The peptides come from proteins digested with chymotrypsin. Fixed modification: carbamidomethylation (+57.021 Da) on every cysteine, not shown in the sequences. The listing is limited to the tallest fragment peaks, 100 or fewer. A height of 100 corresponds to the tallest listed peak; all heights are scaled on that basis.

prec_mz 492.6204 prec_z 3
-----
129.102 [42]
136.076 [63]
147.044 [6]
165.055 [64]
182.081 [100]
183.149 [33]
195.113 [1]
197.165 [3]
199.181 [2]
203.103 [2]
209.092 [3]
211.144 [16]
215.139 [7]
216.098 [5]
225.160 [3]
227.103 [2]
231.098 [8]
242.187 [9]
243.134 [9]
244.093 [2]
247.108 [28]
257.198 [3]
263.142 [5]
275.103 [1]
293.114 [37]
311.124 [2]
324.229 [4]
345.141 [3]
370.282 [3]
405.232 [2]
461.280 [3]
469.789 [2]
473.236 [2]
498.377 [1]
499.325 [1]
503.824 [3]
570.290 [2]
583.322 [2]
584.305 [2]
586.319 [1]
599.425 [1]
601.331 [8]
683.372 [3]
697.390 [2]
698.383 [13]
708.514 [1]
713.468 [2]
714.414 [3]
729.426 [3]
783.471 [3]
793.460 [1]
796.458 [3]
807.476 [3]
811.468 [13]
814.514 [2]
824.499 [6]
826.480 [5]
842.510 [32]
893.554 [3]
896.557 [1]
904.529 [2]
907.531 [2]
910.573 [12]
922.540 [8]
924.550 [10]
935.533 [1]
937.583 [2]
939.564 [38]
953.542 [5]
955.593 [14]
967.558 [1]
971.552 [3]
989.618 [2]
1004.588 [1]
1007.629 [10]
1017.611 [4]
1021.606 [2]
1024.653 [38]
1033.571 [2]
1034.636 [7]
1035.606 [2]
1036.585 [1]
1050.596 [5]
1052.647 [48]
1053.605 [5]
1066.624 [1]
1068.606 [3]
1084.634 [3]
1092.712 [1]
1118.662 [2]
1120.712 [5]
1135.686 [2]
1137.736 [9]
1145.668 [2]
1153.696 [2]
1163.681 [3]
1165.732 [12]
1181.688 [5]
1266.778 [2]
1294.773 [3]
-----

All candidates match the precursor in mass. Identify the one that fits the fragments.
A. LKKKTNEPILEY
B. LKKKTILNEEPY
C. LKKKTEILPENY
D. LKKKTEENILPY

Pick A, LKKKTNEPILEY. The number of matched b and y ions is 12 for A, 6 for B, 6 for C and 8 for D.

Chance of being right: 98%
Annotation: y1 182.081 | imm Y 136.076 | b9 1052.647 | b8 939.564 | a9 1024.653 | y2-H2O 293.114 | int PI-CO 183.149 | b7 842.510 | int PI 211.144 | b10 1165.732 | b2 242.187 | a10 1137.736 | int LE 243.134 | b8-NH3 922.540 | b9-H2O 1034.636 | int LE-CO 215.139 | b7-H2O 824.499 | int TN 216.098 | int PIL 324.229 | int EP-H2O 209.092 | b8-H2O++ 461.280 | int TNE 345.141 | b2-NH3 225.160 | int KK 257.198 | b11 1294.773 | b3 370.282 | int NE 244.093 | int EP 227.103 | a7 814.514 | b6 713.468 | a11 1266.778 | y2 311.124 | int KTNE 473.236 | b5 599.425 | b4 498.377